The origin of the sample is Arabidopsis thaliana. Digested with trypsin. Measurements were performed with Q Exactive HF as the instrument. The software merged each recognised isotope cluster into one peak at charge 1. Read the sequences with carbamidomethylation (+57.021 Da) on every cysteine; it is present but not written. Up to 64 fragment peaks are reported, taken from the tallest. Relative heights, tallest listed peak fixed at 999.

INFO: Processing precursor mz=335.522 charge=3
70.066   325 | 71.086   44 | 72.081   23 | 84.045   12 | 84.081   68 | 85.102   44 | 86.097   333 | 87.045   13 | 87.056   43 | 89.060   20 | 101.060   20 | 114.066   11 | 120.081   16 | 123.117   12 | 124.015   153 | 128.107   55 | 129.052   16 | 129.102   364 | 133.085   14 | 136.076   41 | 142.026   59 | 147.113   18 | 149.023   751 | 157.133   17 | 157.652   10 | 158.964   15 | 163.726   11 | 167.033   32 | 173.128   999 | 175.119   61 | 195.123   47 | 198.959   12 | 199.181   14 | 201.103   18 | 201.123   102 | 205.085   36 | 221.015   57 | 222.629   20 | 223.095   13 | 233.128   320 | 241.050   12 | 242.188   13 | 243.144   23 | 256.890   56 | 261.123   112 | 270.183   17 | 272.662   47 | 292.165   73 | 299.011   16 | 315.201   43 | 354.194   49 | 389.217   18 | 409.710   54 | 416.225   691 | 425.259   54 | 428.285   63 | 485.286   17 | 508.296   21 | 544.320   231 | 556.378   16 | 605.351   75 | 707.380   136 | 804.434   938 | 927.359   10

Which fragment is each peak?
{"175.119": "y1", "416.225": "y4", "544.320": "y5", "272.662": "y5++", "707.380": "y6", "354.194": "y6++", "804.434": "y7", "201.123": "b2", "173.128": "a2", "270.183": "a3", "233.128": "internal-PY-CO", "261.123": "internal-PY", "292.165": "internal-YK", "389.217": "internal-PYK", "70.066": "immonium P", "84.081": "immonium K-NH3", "86.097": "immonium L/I", "136.076": "immonium Y"}

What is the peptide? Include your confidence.
SIPYKPGSR - 99%

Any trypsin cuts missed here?
It has none.

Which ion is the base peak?
It is a2 at m/z 173.128: the first 2 residues (SI), charge 1+, minus CO.